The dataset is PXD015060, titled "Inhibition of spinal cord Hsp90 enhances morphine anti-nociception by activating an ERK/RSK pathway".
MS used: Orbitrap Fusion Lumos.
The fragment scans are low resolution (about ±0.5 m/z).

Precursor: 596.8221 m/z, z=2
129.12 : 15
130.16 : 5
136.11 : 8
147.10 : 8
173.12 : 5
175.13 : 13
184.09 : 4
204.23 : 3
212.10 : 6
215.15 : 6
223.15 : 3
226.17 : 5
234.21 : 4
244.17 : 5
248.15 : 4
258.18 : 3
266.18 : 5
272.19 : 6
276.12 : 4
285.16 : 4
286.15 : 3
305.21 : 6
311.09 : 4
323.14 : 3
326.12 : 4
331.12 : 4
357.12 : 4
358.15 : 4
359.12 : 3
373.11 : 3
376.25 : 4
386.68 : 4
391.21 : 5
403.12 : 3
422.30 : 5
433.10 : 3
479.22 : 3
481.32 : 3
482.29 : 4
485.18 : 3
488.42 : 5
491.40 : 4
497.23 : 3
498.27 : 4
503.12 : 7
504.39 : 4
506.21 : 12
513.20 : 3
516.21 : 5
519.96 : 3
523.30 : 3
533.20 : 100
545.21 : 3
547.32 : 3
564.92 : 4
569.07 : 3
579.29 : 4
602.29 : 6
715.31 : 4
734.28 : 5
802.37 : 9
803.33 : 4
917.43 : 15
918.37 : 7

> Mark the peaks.
175.13 is y1, 244.17 is y2-18, 248.15 is a2, 258.18 is b2-18, 276.12 is b2, 391.21 is b3, 485.18 is y4-18, 503.12 is y4, 602.29 is y5, 715.31 is y6, 802.37 is y7, 917.43 is y8, 918.37 is y8 iso1

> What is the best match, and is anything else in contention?
M[Oxidation]KDSLVLQSR
Match probability: 99%

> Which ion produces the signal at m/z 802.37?
m/z 802.37: y7, the last 7 residues (SLVLQSR), charge 1+.

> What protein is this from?
Probable cytosolic iron-sulfur protein assembly protein CIAO1 (Ciao1, Q99KN2), residues 1 to 10.